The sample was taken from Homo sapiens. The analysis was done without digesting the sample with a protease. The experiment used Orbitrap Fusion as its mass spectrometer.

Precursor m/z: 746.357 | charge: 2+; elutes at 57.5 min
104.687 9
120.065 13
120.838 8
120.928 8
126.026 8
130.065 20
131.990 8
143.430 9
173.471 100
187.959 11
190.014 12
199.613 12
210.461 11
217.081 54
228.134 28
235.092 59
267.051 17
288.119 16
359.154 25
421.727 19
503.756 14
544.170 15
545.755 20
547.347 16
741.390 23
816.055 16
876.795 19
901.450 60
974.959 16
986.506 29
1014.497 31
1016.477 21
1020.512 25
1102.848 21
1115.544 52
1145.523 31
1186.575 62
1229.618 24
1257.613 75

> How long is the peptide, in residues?
Number of residues: 13.

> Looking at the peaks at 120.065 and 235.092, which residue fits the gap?
gap=115.027; residue=aspartate (D); residue mass=115.027

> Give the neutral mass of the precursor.
The neutral mass is 1490.699 Da, from (m/z − 1.00728) × 2.

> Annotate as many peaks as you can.
y1 +T = 120.065; y2 +D = 235.092; y9 = 1020.512; b2 +LN = 228.134; b6 = 741.390; b8 +SW = 1014.497; b9 +T = 1115.544; b10 +A = 1186.575; b11 +A = 1257.613; y2-H2O = 217.081; y3-H2O = 288.119; y4-H2O = 359.154; a8 = 986.506; a11 = 1229.618

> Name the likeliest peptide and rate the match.
LNEDLRSWTAADT
Probability correct: 99%
Other contenders: none

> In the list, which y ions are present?
y1, y2 and y9.

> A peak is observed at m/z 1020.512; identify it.
The ion observed at m/z 1020.512 is y9. It represents the last 9 residues (LRSWTAADT), charge 1+.

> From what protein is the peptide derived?
HLA class I histocompatibility antigen, B alpha chain (HLA-B, P01889), residues 150 to 162 (other genes whose proteins hold it: 3).

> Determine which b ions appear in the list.
b2, b6, b8, b9, b10 and b11.